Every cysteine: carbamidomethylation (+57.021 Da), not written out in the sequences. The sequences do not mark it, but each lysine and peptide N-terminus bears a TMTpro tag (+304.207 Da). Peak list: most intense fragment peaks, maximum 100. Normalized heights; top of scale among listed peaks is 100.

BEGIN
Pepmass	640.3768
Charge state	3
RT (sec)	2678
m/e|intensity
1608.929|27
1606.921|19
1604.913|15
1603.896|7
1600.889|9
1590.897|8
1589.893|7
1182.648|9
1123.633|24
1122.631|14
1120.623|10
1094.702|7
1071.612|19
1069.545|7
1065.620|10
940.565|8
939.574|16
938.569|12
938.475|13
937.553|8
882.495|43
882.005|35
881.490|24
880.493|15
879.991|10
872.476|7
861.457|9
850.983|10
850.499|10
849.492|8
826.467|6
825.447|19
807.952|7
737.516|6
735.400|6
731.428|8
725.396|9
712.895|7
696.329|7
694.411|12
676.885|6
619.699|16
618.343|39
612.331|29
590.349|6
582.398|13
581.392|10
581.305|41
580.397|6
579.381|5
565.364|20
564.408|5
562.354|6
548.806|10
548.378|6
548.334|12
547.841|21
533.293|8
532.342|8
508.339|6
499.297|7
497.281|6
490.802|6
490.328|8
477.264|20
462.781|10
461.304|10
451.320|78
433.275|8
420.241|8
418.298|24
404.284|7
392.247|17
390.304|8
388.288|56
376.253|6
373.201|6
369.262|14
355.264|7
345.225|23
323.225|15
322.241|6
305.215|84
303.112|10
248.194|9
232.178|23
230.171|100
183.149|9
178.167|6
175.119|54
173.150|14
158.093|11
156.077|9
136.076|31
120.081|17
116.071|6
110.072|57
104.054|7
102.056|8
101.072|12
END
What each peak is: {"cleaved tag": 305.215, "y1": 451.320, "b4 2+": 547.841, "y2": 565.364, "y4": 825.447, "b1 2+": 369.262, "y3": 694.411, "y2-NH3": 548.334, "immonium E": 102.056, "b3 2+": 490.328, "immonium M": 104.054, "b1": 737.516}
Ranking:
- KIEDMENK (0.90)
Elemental formula: C65[13C]21H146N14[15N]6O25S | Calculated monoisotopic mass: 1918.1015 Da | Precursor error: +3.7 ppm | Observed mass: 1918.109 Da | Residues whose order the peaks leave open: I2-E3

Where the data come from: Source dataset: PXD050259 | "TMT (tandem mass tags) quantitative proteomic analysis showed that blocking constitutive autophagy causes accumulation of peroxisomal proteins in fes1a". The analysed material came from Arabidopsis thaliana. Experimental condition: material: seedlings; medium: MS solid medium. The protease used was trypsin. Instrument used: Q Exactive HF. Fragmentation used: HCD.